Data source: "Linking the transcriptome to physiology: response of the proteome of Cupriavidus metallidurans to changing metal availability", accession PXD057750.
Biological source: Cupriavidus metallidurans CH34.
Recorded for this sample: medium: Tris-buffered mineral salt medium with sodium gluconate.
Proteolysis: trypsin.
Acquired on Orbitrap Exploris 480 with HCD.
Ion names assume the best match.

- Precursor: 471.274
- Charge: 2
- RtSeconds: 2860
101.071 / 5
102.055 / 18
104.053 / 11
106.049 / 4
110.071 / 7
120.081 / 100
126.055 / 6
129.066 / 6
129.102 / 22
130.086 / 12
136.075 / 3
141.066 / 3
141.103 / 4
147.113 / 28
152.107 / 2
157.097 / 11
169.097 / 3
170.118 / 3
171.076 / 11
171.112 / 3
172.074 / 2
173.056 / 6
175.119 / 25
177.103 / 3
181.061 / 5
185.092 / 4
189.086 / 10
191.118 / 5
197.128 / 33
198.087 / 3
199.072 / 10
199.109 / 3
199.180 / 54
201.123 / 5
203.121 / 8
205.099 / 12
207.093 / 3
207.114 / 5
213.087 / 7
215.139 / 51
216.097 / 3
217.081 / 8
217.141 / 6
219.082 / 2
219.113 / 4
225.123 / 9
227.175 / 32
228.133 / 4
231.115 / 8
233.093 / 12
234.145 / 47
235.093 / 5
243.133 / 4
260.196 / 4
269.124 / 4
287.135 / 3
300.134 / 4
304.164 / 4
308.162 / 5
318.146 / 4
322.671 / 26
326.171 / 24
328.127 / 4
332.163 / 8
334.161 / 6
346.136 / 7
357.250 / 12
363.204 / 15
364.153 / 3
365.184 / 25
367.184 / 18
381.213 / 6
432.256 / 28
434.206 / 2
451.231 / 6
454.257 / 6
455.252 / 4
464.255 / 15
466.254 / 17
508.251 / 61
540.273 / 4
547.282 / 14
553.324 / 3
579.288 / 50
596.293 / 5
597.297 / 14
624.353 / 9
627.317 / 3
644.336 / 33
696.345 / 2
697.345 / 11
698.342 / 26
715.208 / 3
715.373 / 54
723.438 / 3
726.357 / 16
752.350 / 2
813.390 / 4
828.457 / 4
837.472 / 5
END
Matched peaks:
y1 +R	175.119
y4 +SGL	432.256
y5 +D	547.282
y6 +P	644.336
y6++	322.671
y7 +A	715.373
y8 +I	828.457
b2 +LI	227.175
y7-NH3	698.342
a2	199.180
Possible peptides:
1. LIAPDSGLR | firm
Modified residues: none
Chemical formula: C41H72N12O13
Intensity explained: 24%
Bonds covered: 6 of 8
Observed mass: 940.533 Da
Probable second peptide in the scan: ESFAGFER (2+, m/z 471.72): b2 217.081, y2 304.164, b3 364.153, y3 451.231, y4 508.251, y5 579.288, y6 726.357, y7 813.390